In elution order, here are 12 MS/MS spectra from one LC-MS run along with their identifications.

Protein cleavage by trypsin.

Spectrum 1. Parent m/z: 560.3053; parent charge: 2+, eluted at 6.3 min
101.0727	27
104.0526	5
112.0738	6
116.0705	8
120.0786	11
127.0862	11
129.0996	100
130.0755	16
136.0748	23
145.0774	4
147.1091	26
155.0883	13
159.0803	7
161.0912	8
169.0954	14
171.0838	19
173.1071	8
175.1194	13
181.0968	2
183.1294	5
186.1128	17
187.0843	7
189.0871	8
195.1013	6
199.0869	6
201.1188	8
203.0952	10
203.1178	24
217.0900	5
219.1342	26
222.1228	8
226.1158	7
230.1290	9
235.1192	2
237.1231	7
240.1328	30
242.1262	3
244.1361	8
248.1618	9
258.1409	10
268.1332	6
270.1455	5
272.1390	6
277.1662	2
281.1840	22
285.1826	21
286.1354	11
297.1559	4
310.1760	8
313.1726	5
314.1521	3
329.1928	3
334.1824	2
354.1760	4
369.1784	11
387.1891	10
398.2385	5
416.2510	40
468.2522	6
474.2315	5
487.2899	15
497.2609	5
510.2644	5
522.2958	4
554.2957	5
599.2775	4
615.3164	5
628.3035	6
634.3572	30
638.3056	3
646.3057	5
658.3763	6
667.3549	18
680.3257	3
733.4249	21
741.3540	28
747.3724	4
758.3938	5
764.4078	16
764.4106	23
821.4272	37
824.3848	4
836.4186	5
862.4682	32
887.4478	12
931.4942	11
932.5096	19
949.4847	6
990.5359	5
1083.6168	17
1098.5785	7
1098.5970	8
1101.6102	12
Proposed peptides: {"EKEVFAPATK": 0.99}
Precursor error: -1.0 ppm | Precursor neutral mass: 1118.596 Da | Order not shown by the fragments: E1-K2, P7-A8, T9-K10
Identified fragments:
- y4, 416.2510
- y8, 862.4682
- y6, 634.3572
- b2-H2O, 240.1328
- y7, 733.4249
- y5, 487.2899
- imm. F, 120.0786
- b3-H2O, 369.1784
- b3, 387.1891
- y2, 248.1618
- b4-H2O, 468.2522
- b5-H2O, 615.3164
- PAT internal, 270.1455
- y4-H2O, 398.2385

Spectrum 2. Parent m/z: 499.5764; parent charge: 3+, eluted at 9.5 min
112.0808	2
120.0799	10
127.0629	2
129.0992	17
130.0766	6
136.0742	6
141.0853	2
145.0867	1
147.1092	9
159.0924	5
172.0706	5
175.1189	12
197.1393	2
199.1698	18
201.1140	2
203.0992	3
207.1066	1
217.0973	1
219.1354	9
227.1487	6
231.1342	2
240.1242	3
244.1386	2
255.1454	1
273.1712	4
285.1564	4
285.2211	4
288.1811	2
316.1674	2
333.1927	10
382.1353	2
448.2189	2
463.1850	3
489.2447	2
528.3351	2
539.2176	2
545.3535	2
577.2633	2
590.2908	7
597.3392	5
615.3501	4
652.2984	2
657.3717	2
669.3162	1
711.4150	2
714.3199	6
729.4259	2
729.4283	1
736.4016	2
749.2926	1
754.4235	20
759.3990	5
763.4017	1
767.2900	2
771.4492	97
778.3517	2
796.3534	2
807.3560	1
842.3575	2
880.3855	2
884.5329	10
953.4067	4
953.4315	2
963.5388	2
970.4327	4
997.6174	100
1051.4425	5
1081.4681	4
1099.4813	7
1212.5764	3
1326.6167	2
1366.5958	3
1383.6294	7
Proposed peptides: {"IGNLEQQHEDWK": 0.90}
Precursor error: +1.2 ppm | Precursor neutral mass: 1495.707 Da | Order not shown by the fragments: W11-K12
Identified fragments:
- y2, 333.1927
- y8, 1099.4813
- y11, 1383.6294
- y5, 714.3199
- imm. W, 159.0924
- y8-H2O, 1081.4681
- y7-NH3, 953.4067
- b3, 285.1564
- y7, 970.4327
- y11-NH3, 1366.5958
- y9, 1212.5764
- y4, 577.2633
- y2-NH3, 316.1674
- y10, 1326.6167
- y3, 448.2189

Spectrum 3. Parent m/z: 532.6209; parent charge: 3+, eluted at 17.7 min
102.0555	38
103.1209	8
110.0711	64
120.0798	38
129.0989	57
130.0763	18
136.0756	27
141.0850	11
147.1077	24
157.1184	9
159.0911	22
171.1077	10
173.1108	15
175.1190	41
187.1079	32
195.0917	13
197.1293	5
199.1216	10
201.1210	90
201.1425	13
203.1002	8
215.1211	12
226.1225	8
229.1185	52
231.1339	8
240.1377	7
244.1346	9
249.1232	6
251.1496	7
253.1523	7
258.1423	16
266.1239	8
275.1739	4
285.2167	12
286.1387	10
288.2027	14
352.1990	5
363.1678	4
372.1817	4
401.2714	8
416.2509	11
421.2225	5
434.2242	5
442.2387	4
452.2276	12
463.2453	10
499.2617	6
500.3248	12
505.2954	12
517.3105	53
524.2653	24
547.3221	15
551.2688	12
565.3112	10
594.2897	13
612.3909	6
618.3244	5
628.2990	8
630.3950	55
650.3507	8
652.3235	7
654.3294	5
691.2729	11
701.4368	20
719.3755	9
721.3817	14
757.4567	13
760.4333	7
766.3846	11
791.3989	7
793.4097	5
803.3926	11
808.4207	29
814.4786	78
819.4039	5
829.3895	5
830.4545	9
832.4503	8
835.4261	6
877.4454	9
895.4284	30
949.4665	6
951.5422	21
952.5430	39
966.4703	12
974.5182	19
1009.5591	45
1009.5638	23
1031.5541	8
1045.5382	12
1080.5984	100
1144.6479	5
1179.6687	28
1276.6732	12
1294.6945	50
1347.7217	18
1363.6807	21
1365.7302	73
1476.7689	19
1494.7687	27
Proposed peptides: {"NVTHISNEALTQIR": 0.99}
Precursor error: -1.2 ppm | Precursor neutral mass: 1594.841 Da | Order not shown by the fragments: N1-H4, S6-N7, T11-Q12
Identified fragments:
- y12-NH3, 1365.7302
- imm. H, 110.0711
- y5, 630.3950
- y4, 517.3105
- y1, 175.1190
- imm. E, 102.0555
- b8, 895.4284
- y6, 701.4368
- y2, 288.2027
- b4, 452.2276
- b9, 966.4703
- b7, 766.3846
- b5, 565.3112
- y9, 1031.5541
- y5-H2O, 612.3909
- THI internal, 352.1990
- y10, 1144.6479

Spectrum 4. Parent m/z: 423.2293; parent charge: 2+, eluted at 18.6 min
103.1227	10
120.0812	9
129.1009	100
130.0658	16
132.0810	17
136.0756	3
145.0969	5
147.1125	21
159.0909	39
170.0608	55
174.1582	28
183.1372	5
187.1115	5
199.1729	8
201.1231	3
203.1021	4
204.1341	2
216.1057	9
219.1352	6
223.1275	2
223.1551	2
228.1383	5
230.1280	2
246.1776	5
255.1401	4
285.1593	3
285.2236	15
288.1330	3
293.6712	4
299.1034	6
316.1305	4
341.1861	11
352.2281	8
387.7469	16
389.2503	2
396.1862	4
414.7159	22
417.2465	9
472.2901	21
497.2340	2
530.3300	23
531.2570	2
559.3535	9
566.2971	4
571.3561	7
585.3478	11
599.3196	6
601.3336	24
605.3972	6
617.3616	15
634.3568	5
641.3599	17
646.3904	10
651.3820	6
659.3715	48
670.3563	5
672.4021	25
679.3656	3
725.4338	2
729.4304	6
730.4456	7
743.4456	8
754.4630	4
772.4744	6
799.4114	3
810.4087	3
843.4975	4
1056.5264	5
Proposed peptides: {"WEINGVK": 0.98}
Precursor error: -0.3 ppm | Precursor neutral mass: 844.444 Da | Order not shown by the fragments: N4-G5
Identified fragments:
- y1-H2O, 129.1009
- y6, 659.3715
- imm. W, 159.0909
- y5, 530.3300
- p-NH3²⁺, 414.7159
- y1, 147.1125
- y6-H2O, 641.3599
- y4, 417.2465
- y2, 246.1776
- b2, 316.1305
- a2, 288.1330

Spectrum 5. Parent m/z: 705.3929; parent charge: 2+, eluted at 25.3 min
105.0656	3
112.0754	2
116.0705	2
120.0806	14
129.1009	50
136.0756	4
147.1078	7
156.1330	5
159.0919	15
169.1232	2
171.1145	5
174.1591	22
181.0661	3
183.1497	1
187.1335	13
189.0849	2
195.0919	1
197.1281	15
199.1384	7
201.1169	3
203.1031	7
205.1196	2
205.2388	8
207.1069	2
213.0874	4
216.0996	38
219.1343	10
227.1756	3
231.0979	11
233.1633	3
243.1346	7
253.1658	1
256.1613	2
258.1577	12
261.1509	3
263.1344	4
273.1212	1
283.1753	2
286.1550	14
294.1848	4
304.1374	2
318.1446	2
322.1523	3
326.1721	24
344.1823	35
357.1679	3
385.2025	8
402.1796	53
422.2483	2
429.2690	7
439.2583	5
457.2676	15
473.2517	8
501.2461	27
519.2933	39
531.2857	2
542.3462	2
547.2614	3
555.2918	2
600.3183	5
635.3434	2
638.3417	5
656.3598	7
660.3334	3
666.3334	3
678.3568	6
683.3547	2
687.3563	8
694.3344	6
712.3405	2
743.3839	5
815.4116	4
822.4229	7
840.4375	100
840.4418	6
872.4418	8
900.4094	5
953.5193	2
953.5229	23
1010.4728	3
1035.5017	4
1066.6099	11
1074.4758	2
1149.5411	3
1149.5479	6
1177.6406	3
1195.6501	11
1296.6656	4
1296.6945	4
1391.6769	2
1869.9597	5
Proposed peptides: {"ITELLPSHPQFK": 0.99}
Precursor error: -0.1 ppm | Precursor neutral mass: 1408.771 Da | Order not shown by the fragments: P9-Q10, F11-K12
Identified fragments:
- y7, 840.4375
- y1-H2O, 129.1009
- y4, 519.2933
- b3, 344.1823
- b3-H2O, 326.1721
- b2-H2O, 197.1281
- b4, 457.2676
- imm. F, 120.0806
- y9, 1066.6099
- y10, 1195.6501
- y5, 656.3598
- y7-H2O, 822.4229
- a4, 429.2690
- PSHPQF internal, 694.3344
- y6, 743.3839
- b4-H2O, 439.2583
- y11, 1296.6945
- y2, 294.1848
- PSHPQ internal, 547.2614
- PSH internal, 322.1523
- y10-H2O, 1177.6406
- y8, 953.5193

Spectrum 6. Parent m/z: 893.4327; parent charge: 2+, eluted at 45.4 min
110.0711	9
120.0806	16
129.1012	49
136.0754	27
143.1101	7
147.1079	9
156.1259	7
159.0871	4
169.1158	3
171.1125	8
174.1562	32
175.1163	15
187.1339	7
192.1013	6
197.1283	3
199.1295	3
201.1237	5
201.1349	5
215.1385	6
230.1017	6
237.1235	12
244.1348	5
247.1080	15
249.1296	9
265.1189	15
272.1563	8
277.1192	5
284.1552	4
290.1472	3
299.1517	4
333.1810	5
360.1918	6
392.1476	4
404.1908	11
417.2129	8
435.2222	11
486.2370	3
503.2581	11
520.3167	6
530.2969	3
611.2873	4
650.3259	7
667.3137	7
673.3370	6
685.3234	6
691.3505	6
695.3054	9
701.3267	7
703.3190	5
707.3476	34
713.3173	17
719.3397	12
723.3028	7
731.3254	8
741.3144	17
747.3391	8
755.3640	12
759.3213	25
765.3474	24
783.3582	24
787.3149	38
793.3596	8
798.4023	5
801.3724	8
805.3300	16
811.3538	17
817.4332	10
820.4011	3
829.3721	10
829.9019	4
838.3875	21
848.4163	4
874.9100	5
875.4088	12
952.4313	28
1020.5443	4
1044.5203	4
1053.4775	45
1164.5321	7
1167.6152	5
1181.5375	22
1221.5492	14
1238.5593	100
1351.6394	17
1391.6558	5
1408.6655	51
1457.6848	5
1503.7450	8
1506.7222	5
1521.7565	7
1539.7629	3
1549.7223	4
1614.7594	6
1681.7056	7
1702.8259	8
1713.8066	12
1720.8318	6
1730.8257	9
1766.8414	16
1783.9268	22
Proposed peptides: {"YTIGLGQTNMGFVNDR": 0.99}
Precursor error: -0.4 ppm | Precursor neutral mass: 1784.851 Da | Order not shown by the fragments: Y1-T2
Identified fragments:
- y11, 1238.5593
- y13, 1408.6655
- y9, 1053.4775
- y6, 707.3476
- y8, 952.4313
- imm. Y, 136.0754
- y10, 1181.5375
- y7, 838.3875
- y12, 1351.6394
- imm. F, 120.0806
- b2, 265.1189
- y1, 175.1163
- b2-H2O, 247.1080
- a2, 237.1235
- b4, 435.2222
- y3, 404.1908
- y4, 503.2581
- IG internal, 171.1125
- y14-H2O, 1503.7450
- b4-H2O, 417.2129
- y5, 650.3259
- y14, 1521.7565
- y12-H2O²⁺, 667.3137
- TI internal, 215.1385
- b3-H2O, 360.1918
- b5-H2O, 530.2969
- y2, 290.1472
- TI-H2O internal, 197.1283

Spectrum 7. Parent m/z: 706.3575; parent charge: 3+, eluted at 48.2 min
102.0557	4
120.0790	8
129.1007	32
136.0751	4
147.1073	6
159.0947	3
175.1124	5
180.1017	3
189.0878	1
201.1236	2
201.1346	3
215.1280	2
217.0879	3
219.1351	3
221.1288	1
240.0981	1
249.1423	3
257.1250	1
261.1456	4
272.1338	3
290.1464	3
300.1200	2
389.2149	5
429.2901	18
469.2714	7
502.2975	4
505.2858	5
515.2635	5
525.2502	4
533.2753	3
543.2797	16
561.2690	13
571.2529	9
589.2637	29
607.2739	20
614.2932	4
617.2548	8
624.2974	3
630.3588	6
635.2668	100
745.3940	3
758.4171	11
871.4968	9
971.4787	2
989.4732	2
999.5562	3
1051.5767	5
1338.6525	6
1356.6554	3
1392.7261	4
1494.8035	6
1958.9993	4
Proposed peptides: {"IM(+15.99)VGTNLEDEQLQQIVDR": 0.90}
Precursor error: +1.7 ppm | Precursor neutral mass: 2116.051 Da | Order not shown by the fragments: I1-L7, E8-D9, D17-R18
Identified fragments:
- y6, 758.4171
- y7, 871.4968
- y5, 630.3588
- y3, 389.2149
- y4, 502.2975
- b6-H2O, 614.2932
- imm. E, 102.0557
- b7, 745.3940
- y2-H2O, 272.1338
- y2, 290.1464
- y8, 999.5562
- b9, 989.4732

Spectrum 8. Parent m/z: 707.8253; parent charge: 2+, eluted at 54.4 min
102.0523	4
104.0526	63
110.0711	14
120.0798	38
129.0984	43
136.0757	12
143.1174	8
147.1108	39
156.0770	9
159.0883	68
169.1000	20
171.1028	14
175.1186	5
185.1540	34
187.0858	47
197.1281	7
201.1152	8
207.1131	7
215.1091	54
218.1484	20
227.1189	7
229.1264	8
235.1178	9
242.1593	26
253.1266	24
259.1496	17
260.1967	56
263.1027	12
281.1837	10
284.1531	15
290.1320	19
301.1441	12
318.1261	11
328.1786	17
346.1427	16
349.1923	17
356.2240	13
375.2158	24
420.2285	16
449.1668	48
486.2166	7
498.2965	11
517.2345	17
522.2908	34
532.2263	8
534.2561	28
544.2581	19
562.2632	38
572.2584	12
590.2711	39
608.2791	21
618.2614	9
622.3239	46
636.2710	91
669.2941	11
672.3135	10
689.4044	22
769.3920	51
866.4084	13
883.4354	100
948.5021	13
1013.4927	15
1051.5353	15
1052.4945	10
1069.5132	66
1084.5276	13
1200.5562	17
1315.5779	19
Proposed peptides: {"VDMWNFTTAMAK": 0.99}
Precursor error: -4.3 ppm | Precursor neutral mass: 1413.636 Da | Order not shown by the fragments: none
Identified fragments:
- y8, 883.4354
- y9, 1069.5132
- imm. M, 104.0526
- y7, 769.3920
- y6, 622.3239
- y1, 147.1108
- imm. F, 120.0798
- y2, 218.1484
- y11, 1315.5779
- y10, 1200.5562
- y3, 349.1923
- y4, 420.2285
- b3, 346.1427
- y8-NH3, 866.4084
- y9-NH3, 1052.4945
- b4, 532.2263

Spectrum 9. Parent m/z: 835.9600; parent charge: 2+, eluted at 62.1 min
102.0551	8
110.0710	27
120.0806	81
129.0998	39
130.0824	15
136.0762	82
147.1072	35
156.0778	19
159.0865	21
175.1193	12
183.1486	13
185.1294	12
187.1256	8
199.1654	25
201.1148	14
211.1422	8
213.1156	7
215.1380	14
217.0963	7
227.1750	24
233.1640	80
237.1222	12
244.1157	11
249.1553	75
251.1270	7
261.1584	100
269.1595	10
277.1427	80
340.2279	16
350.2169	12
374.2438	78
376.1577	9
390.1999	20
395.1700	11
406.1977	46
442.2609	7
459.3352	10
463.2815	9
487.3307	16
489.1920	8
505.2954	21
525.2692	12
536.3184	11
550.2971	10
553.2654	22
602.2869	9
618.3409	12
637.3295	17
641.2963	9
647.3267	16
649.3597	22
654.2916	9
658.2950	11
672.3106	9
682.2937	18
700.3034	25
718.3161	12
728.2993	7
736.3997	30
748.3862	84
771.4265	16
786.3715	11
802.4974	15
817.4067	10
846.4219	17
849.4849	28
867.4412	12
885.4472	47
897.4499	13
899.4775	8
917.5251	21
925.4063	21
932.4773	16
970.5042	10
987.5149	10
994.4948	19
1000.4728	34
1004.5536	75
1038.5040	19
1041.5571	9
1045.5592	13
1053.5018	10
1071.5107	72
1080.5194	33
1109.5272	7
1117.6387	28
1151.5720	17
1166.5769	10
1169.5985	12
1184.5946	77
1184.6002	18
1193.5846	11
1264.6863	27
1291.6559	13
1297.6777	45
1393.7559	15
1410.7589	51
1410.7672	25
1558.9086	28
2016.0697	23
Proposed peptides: {"FILLLADHPDFELK": 0.99}
Precursor error: -1.5 ppm | Precursor neutral mass: 1669.905 Da | Order not shown by the fragments: F1-I2, P9-K14
Identified fragments:
- b2, 261.1584
- y6, 748.3862
- imm. F, 120.0806
- a2, 233.1640
- b3, 374.2438
- y10, 1184.5946
- y9, 1071.5107
- y12, 1410.7589
- y7, 885.4472
- y11, 1297.6777
- y8, 1000.4728
- imm. H, 110.0710
- FEL internal, 390.1999
- b4, 487.3307
- y7-H2O, 867.4412
- y10-H2O, 1166.5769
- a4, 459.3352
- y9-H2O, 1053.5018
- imm. E, 102.0551

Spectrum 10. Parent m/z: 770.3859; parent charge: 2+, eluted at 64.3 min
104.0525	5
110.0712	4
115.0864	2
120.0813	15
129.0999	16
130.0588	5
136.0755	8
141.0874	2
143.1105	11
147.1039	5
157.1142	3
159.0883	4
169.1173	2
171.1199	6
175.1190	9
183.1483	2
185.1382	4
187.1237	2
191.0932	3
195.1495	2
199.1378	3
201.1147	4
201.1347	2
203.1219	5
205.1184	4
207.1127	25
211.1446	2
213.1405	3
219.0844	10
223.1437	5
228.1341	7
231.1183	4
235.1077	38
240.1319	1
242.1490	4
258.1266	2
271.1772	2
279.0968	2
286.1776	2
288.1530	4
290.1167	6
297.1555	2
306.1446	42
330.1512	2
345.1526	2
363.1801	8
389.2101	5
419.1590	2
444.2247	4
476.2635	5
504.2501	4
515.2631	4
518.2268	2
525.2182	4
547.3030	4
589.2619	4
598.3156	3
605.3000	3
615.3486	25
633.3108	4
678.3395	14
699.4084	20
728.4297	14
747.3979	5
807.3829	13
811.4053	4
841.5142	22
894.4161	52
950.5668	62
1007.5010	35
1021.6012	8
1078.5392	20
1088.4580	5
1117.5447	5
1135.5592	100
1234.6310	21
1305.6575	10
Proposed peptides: {"SFAVGALSEMALGMR": 0.99}
Precursor error: -0.8 ppm | Precursor neutral mass: 1538.757 Da | Order not shown by the fragments: S1-F2, G13-M14
Identified fragments:
- y11, 1135.5592
- y8, 894.4161
- b3, 306.1446
- b2, 235.1077
- y9, 1007.5010
- a2, 207.1127
- y10, 1078.5392
- imm. F, 120.0813
- y6, 678.3395
- y7, 807.3829
- y13, 1305.6575
- y1, 175.1190
- y3, 363.1801
- AVG internal, 228.1341
- y11-H2O, 1117.5447
- y4, 476.2635
- imm. M, 104.0525
- b6-H2O, 515.2631
- y5, 547.3030
- y9²⁺, 504.2501
- b5-H2O, 444.2247
- GAL internal, 242.1490
- SEMA internal, 419.1590

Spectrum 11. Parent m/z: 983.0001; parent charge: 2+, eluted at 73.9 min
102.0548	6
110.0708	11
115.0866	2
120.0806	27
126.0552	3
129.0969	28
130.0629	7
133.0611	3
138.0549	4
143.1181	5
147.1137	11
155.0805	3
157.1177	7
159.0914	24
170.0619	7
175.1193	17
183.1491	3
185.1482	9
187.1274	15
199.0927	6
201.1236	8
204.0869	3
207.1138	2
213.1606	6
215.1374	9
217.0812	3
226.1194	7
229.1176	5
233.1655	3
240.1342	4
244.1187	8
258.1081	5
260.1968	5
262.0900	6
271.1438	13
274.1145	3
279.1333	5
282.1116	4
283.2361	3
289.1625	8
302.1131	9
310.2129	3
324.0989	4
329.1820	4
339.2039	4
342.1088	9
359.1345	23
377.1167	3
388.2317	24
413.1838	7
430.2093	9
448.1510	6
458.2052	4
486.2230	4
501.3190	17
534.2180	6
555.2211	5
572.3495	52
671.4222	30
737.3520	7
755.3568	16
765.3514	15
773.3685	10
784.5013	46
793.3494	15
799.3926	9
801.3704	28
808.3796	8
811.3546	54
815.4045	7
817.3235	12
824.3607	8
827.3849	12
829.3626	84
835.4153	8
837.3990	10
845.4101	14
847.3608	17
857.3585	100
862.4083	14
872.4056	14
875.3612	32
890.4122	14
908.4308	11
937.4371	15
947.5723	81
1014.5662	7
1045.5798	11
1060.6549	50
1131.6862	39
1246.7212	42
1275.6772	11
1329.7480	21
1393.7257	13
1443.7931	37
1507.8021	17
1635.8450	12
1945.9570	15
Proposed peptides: {"WDGVNM(+15.99)DALYLVAIVNR": 0.99}
Precursor error: +1.6 ppm | Precursor neutral mass: 1963.986 Da | Order not shown by the fragments: W1-D2, N5-M6
Identified fragments:
- y8, 947.5723
- y5, 572.3495
- y9, 1060.6549
- y7, 784.5013
- y11, 1246.7212
- y10, 1131.6862
- y13-CH4SO, 1443.7931
- y6, 671.4222
- y3, 388.2317
- imm. W, 159.0914
- b3, 359.1345
- y12-CH4SO, 1329.7480
- y1, 175.1193
- y13, 1507.8021
- y4, 501.3190
- a4, 430.2093
- b2, 302.1131
- y2, 289.1625
- NM(+15.99)DA internal, 448.1510
- b5-NH3, 555.2211
- b4, 458.2052
- NM(+15.99)D internal, 377.1167
- a2, 274.1145

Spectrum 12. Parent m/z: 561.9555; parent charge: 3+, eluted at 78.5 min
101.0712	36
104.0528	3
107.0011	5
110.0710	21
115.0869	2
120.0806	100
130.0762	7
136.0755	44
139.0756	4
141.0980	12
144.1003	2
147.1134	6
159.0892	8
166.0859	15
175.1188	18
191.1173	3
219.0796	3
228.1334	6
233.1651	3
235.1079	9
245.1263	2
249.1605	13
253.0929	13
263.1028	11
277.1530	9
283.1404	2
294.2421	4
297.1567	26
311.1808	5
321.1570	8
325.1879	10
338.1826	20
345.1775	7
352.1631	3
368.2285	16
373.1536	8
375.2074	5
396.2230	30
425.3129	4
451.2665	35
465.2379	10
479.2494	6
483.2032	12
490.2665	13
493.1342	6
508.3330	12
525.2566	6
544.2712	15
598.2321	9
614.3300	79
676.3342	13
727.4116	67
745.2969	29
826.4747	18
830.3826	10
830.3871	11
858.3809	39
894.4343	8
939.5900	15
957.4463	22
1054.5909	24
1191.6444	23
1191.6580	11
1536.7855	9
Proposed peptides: {"FDMVHDLVLYLYR": 0.99}
Precursor error: -2.6 ppm | Precursor neutral mass: 1682.845 Da | Order not shown by the fragments: M3-V4
Identified fragments:
- imm. F, 120.0806
- y4, 614.3300
- y5, 727.4116
- imm. Y, 136.0755
- b7, 858.3809
- y3, 451.2665
- b6, 745.2969
- y8, 1054.5909
- b8, 957.4463
- imm. H, 110.0710
- y2, 338.1826
- y6, 826.4747
- y1, 175.1188
- HD internal, 253.0929
- LY-CO internal, 249.1605
- DMVH internal, 483.2032
- a7, 830.3871
- y9, 1191.6580
- b2, 263.1028
- y12, 1536.7855
- LY internal, 277.1530
- a2, 235.1079
- b6²⁺, 373.1536
- y2-NH3, 321.1570
- VHD internal, 352.1631
- imm. M, 104.0528